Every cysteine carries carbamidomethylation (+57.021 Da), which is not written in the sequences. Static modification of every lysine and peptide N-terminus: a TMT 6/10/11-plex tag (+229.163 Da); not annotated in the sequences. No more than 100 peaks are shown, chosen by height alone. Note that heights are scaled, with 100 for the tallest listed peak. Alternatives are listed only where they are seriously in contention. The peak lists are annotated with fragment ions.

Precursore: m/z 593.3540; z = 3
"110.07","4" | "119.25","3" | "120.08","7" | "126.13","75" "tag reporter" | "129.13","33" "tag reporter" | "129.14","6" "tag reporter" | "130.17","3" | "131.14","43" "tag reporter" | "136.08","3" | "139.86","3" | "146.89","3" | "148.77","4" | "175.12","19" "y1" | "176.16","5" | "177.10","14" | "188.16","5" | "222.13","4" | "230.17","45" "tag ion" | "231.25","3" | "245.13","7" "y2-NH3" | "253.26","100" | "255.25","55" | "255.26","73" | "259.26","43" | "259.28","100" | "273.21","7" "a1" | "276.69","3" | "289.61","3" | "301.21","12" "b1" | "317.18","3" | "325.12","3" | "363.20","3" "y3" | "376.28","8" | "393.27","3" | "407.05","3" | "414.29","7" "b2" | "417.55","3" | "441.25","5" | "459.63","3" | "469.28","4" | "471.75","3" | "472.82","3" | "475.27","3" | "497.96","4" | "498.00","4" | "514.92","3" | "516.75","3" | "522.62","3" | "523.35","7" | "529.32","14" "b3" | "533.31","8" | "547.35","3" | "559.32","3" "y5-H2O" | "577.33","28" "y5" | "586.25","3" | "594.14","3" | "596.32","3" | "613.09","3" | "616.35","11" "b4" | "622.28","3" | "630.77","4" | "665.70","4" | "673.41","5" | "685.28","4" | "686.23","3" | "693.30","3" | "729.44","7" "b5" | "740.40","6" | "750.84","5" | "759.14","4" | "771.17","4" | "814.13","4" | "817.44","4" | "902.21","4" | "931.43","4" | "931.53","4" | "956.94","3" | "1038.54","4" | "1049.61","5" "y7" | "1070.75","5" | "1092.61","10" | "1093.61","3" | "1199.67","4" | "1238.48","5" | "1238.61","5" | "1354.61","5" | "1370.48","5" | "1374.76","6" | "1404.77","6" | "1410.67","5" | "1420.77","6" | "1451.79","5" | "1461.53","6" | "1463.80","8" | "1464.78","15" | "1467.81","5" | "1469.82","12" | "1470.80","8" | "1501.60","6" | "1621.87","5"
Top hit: ALDSIKDTLTSR, probability 90%
Modifications: only the fixed ones | Elemental formula: C71[13C]8H138N18[15N]2O25 | Bonds covered: 8 of 11 | From protein: VWFA domain-containing protein (MGAL_10B006511, A0A8B6CSF4) | Protein's organism: Mytilus galloprovincialis | Neutral mass: 1777.040 Da | Residues whose order the peaks leave open: K6-D7, T8-L9, T10-S11

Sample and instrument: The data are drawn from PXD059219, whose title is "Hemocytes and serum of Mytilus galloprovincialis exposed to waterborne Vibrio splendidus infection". The sample originates from Mytilus galloprovincialis. Conditions of this sample: run type: fraction series; material: hemocytes; tmt mix: 5 control and 5 Vibrio splendidus infected pools; fraction: high pH fraction 7. Proteins were proteolysed with trypsin. The spectra were recorded on LTQ Orbitrap Elite.